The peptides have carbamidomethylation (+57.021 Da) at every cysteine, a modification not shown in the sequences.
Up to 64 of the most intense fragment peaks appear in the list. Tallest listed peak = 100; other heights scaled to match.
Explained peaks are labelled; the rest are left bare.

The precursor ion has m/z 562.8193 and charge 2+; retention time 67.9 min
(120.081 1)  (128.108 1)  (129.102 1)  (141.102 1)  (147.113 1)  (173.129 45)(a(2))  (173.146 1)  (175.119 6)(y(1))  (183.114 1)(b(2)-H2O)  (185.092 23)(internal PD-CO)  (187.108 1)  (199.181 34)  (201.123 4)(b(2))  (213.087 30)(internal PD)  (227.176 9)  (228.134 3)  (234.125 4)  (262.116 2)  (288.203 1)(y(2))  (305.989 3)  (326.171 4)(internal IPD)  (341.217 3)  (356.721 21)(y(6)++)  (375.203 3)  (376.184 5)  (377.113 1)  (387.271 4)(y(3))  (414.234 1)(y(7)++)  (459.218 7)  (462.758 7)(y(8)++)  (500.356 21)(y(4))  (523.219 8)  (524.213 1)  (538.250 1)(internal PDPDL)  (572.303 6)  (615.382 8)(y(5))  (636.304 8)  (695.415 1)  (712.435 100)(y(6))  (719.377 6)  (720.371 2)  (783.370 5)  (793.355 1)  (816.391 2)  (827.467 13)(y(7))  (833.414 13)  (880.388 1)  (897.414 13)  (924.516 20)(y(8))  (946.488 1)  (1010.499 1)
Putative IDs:
1. SIPDPDLVIR (confidence 99%)
Molecular formula: C50H85N13O16
Calculated mass: 1123.6237 Da
Mass error: +0.3 ppm
Share of listed intensity explained: 67%
Backbone bonds with an ion: 8 of 9
Protein: Isoprenyl transferase (uppS, Q185S4)
Residues: 182-191
Taxon: Clostridioides difficile
Likely also present: LLNFLM(ox)NDK (2+, m/z 562.29): y(1) 147.113, b(2) 227.176, b(3) 341.217, y(3) 376.184, y(4) 523.219, y(5) 636.304, y(6) 783.370, y(7) 897.414, y(8) 1010.499

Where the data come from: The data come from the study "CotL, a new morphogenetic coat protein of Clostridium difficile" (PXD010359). The sample analysed here came from Clostridioides difficile 630. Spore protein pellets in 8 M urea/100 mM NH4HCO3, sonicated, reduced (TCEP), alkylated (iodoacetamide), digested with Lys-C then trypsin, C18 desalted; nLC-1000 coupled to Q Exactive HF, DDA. The sample: strain: 630; material: spores; extract: total spore proteins, urea 8 M. The digesting enzyme was trypsin. Fragmentation was carried out by HCD, with Q Exactive HF as the instrument.